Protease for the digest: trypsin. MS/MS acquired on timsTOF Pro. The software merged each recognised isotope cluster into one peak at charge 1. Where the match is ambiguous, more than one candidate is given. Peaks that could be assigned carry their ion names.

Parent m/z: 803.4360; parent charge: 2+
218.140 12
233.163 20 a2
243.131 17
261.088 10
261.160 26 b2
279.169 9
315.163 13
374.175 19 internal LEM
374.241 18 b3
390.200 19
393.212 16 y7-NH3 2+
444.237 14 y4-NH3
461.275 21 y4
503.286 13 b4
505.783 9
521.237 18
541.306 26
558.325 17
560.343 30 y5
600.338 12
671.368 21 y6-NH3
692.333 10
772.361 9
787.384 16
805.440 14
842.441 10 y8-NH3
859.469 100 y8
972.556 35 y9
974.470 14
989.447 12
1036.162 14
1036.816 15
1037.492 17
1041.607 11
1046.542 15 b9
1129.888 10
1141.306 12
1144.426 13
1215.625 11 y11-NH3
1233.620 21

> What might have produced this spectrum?
1) LFLEMIGNQVQSVK (0.99)

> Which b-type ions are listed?
b2, b3, b4 and b9.

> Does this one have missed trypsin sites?
Zero missed sites.

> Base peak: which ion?
Assignment for m/z 859.469: y8, i.e. the last 8 residues (GNQVQSVK), charge 1+.